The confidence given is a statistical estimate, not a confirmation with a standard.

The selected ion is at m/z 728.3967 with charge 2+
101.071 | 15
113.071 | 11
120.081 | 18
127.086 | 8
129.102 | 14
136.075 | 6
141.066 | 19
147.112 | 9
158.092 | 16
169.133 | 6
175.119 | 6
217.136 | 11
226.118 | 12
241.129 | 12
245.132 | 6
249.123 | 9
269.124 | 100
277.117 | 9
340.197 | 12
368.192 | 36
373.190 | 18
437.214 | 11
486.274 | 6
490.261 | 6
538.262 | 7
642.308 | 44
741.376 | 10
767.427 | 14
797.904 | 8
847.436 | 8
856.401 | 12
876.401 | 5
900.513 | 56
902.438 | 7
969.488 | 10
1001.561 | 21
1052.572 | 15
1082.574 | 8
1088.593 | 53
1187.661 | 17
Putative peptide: [Carbamyl]-PQVSTPTLVEVSR
Confidence in the match: 0.90
PTMs: carbamylation on the N-terminus
Formula: C62H106N18O22
Calculated mass: 1454.7729 Da
Matched intensity: 59%
From protein: Albumin (ALB, P02768)
Location: 440-452
Species: Homo sapiens
Precursor neutral mass: 1454.779 Da
Stretches of unproven order: P6-V9, E10-S12
Ion assignments: 101.071: Q immonium | 113.071: a1 | 141.066: b1 | 158.092: y1-NH3 | 175.119: y1 | 241.129: a2 | 269.124: b2 | 340.197: a3 | 368.192: b3 | 437.214: b4-H2O | 490.261: y4 | 538.262: b5-H2O | 900.513: y8 | 1001.561: y9 | 1088.593: y10 | 1187.661: y11

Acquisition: Sample from Homo sapiens. The experiment used HCD for fragmentation.